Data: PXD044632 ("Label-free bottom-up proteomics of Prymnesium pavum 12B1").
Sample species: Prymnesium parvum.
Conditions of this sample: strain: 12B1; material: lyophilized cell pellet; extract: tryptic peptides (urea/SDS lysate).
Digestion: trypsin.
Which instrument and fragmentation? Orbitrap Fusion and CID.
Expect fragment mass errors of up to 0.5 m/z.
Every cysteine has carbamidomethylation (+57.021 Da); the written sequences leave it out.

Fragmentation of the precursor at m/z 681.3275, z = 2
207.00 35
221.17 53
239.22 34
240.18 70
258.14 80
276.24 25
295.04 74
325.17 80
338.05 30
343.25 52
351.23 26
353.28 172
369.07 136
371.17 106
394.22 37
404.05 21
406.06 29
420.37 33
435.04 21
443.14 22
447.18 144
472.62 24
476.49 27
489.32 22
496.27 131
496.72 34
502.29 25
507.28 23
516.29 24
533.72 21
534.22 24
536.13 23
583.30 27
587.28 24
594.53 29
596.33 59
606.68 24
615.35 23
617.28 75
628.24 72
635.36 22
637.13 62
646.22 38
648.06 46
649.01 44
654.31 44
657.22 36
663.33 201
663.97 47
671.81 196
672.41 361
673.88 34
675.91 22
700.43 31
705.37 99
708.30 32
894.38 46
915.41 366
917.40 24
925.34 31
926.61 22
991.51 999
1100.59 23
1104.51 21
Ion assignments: b3-H2O (240.18); b3 (258.14); y2 (276.24); a4 (343.25); b4-H2O (353.28); b4 (371.17); y5-H2O (489.32); y10++ (496.27); b7 (654.31); parent-H2O++ (672.41); y7 (708.30); y9 (894.38); b10-NH3 (925.34); y10 (991.51); y11 (1104.51)
Match: VASLPGENSSSGEK 0.99
Mods: none
Backbone bonds with an ion: 5 of 13
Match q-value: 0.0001
Protein: Uncharacterized protein (AB1Y20_015611, A0AB34JYD0)
Protein positions: 318-331
Taxon: Prymnesium parvum